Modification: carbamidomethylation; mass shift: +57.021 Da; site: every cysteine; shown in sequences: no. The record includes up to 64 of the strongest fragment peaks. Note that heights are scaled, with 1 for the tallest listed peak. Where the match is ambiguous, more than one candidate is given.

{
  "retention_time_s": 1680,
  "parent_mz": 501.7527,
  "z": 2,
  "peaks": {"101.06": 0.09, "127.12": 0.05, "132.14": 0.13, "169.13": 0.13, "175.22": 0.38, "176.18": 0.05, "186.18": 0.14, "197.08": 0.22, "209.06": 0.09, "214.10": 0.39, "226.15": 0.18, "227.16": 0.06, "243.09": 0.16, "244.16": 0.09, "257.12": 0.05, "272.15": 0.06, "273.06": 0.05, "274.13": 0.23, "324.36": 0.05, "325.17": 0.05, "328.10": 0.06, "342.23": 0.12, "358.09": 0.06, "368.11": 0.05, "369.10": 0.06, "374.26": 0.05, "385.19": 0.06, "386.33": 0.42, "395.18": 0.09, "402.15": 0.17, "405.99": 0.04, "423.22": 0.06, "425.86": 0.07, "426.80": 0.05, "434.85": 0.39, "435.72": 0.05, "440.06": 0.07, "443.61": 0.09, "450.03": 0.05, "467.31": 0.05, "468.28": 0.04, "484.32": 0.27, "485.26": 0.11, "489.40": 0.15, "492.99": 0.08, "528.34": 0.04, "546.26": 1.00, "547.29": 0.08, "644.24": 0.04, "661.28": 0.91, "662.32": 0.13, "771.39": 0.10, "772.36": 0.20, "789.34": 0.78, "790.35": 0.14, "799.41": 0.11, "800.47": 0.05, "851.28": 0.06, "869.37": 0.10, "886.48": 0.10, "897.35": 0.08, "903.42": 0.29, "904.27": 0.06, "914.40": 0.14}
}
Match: VNQDGSQVR (99%)
Modifications: none | Formula: C39H67N15O16 | Monoisotopic mass: 1001.4890 Da | Precursor mass error: +1.8 ppm | Explained intensity: 65% | Cleavages seen: 8 of 8 | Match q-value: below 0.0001 | Precursor neutral mass: 1001.491 Da | Order not fixed by the main ion series: none
Assigned peaks:
175.22  y1
274.13  y2
402.15  y3
489.40  y4
546.26  y5
661.28  y6
789.34  y7
395.18  y7^2+
903.42  y8
214.10  b2
342.23  b3
257.12  y2-NH3
385.19  y3-NH3
528.34  y5-H2O
644.24  y6-NH3
771.39  y7-H2O
772.36  y7-NH3
386.33  y7-H2O^2+
886.48  y8-NH3
197.08  b2-NH3
440.06  b4-NH3
186.18  a2
547.29  y5 13C
662.32  y6 13C
790.35  y7 13C
904.27  y8 13C

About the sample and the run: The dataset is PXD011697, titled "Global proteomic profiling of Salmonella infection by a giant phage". Sample: Salmonella phage SPN3US. Sample details: material: cells; medium: M9CA medium with glucose. Digest: trypsin. Instrument of acquisition: Orbitrap Fusion Lumos. Expect fragment mass errors of up to 0.5 m/z.